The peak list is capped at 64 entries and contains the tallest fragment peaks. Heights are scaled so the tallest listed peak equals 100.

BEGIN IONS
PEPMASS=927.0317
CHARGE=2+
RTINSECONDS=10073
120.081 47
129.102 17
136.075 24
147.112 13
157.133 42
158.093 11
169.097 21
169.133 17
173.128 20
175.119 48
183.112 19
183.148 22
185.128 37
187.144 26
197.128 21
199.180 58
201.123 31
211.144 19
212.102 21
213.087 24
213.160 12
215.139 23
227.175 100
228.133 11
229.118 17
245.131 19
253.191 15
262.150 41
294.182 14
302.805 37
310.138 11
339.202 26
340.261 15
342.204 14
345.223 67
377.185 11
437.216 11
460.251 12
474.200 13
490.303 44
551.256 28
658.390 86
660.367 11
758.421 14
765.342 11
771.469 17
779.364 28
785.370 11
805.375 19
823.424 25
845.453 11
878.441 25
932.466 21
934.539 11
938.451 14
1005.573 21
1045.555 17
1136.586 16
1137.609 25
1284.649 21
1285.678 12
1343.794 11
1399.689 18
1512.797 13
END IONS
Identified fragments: 147.112 (y1 +K), 294.182 (y2 +F), 490.303 (y4 +PV), 658.390 (y6 +PA), 771.469 (y7 +L), 934.539 (y8 +Y), 1005.573 (y9 +A), 1343.794 (y12 +PLQ), 185.128 (b2 +AI), 129.102 (y1-H2O), 157.133 (a2), 310.138 (int(PDP)), 339.202 (int(PLQ)), 120.081 (imm. F), 136.075 (imm. Y)
Sequence: AIIPDPLQAYLPAPVFK
Certainty: 99%
PTMs: none
Elemental formula: C91H141N19O22
Precursor mass error: -0.5 ppm
Bond coverage: 9 of 16
Observed mass: 1852.049 Da

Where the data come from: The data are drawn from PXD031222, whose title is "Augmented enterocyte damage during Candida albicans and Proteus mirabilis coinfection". Organisms in this study: Candida albicans and Proteus mirabilis HI4320. The sample was digested using trypsin. Run on Q Exactive HF.